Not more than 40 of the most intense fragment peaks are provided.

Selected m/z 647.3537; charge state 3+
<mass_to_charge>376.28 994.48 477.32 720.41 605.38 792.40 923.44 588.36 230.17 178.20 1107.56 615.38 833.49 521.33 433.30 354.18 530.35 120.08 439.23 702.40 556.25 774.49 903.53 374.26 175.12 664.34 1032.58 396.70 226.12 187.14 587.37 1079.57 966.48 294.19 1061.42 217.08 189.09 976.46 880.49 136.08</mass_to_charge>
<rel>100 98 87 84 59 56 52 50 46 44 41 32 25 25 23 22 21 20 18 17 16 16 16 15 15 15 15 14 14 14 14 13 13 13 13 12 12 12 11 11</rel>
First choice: TLSHPQQMALLDQTK[TMT6plex]
Assignment confidence: 99%
Runners-up: none in contention
Calculated mass: 1939.0400 Da | Share of listed intensity explained: 75% | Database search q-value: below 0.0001 | From protein: Talin-1 (Tln1, P26039) | Protein's organism: Mus musculus | Stretches of unproven order: T1-H4, P5-Q6
Matched peaks:
376.28  y1
994.48  b9
477.32  y2
720.41  y4
605.38  y3
792.40  b7
923.44  b8
588.36  y3-NH3
230.17  cleaved tag
1107.56  b10
833.49  y5
354.18  internal PQQ
439.23  b4
702.40  y4-H2O
556.25  internal PQQMA
664.34  b6
396.70  b7(2+)
226.12  internal PQ
187.14  a2
587.37  y3-H2O
1079.57  a10
966.48  a9
294.19  y3-H2O(2+)
976.46  b9-H2O

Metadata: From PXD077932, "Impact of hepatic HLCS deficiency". The sample was prepared from Mus musculus. The sample: run type: fraction series; material: liver; genotype: Hlcs floxed; time: 24 h fasted; tmt mix: eGFP-injected control and iCre-injected Hlcs liver knockout; fraction: 14. Proteolytic enzyme: trypsin. Instrument and fragmentation method: Orbitrap Fusion Lumos, HCD.